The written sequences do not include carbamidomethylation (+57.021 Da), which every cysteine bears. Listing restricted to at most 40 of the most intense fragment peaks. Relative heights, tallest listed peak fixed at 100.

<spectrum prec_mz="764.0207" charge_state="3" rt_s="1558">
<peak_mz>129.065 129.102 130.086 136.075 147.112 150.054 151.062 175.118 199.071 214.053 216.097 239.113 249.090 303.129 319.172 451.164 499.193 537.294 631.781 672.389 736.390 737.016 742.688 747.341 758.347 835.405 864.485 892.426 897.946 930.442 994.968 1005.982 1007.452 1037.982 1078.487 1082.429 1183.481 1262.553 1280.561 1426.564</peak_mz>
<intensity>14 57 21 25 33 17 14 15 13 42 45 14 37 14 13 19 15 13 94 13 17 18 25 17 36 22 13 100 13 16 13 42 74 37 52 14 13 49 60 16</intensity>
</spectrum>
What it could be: {"TNSESDREYTNEKELM[Oxidation]SLK": 0.90}
Mods: oxidation on M16 | Formula: C93H152N26O39S | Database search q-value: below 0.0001 | Observed mass: 2289.040 Da
Identified fragments: 147.11 = y1, 736.39 = y6, 864.49 = y7, 1037.98 = y17^2, 216.10 = b2, 303.13 = b3, 1082.43 = b9, 1183.48 = b10, 1426.56 = b12, 129.10 = y1-H2O, 130.09 = y1-NH3, 672.39 = y6-CH4SO, 1005.98 = y17-CH4SO^2, 199.07 = b2-NH3, 742.69 = p-CH4SO^3, 758.35 = p-NH3^3, 136.08 = Y immonium

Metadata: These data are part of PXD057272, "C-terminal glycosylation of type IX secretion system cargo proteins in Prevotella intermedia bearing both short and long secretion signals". Organism(s): Prevotella intermedia ATCC 25611 = DSM 20706. Sample details: strain: ATCC 25611; medium: brain-heart infusion and tryptic soy broth with hemin, vitamin K and cysteine; time: 24 h growth. The enzyme used for digestion was trypsin. Acquisition was done on Orbitrap Fusion Lumos.